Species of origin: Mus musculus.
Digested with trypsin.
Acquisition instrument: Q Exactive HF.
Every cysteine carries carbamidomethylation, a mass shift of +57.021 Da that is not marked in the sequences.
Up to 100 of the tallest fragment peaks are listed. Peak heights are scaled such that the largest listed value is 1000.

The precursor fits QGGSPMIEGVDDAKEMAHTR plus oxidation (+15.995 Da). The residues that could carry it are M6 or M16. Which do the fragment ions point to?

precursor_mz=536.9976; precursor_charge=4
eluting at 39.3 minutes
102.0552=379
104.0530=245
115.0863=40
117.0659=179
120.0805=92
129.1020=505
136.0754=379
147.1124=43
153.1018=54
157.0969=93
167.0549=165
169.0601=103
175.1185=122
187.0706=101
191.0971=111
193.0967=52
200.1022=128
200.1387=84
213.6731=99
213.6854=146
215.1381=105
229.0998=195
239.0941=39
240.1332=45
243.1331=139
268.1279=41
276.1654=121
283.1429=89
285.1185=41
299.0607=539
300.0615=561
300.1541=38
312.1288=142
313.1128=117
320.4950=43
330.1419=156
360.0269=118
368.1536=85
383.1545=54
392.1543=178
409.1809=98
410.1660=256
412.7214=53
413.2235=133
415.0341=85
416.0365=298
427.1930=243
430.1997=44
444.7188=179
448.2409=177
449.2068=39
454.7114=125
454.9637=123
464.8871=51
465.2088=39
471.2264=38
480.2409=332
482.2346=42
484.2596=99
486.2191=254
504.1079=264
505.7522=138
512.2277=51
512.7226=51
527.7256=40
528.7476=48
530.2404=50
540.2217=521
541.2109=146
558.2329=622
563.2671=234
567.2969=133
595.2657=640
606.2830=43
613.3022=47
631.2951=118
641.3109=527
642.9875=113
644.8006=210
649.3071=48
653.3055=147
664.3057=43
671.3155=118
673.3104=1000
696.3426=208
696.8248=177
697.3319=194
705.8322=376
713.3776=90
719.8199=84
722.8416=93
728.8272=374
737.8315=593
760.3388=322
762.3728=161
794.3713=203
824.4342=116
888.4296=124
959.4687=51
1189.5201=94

b6 at 558.2329, y10^2 at 595.2657 and y12^2 at 673.3104: consistent with M16, not with M6. The modification resides on M16; written in full, QGGSPMIEGVDDAKEM(ox)AHTR.

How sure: 99%
Annotation:
- immonium E, 102.0552
- immonium M, 104.0530
- internal GV-28, 129.1020
- internal GV, 157.0969
- b2-17, 169.0601
- y1, 175.1185
- internal EG, 187.0706
- internal AK, 200.1387
- internal IE-28, 215.1381
- internal PM, 229.0998
- internal IE, 243.1331
- y2, 276.1654
- internal IEG, 300.1541
- b4-18, 312.1288
- b4-17, 313.1128
- y8^3, 320.4950
- b4, 330.1419
- b5-18, 409.1809
- b5-17, 410.1660
- y7-64^2, 412.7214
- y3, 413.2235
- b5, 427.1930
- y11^3, 430.1997
- y7^2, 444.7188
- y8-64^2, 448.2409
- y12^3, 449.2068
- y8-18^2, 471.2264
- y8^2, 480.2409
- y4, 484.2596
- y9-18^2, 528.7476
- a6, 530.2404
- b6-18, 540.2217
- b6-17, 541.2109
- b6, 558.2329
- y10-64^2, 563.2671
- y5-64, 567.2969
- y10^2, 595.2657
- y5, 631.2951
- y12-64^2, 641.3109
- y11^2, 644.8006
- b7-18, 653.3055
- y12-18^2, 664.3057
- b7, 671.3155
- y12^2, 673.3104
- y6-64, 696.3426
- y13-64^2, 705.8322
- y13-18^2, 728.8272
- y13^2, 737.8315
- y6, 760.3388
- y14-64^2, 762.3728
- y14^2, 794.3713
- y7-64, 824.4342
- y7, 888.4296
- y8, 959.4687
- y10, 1189.5201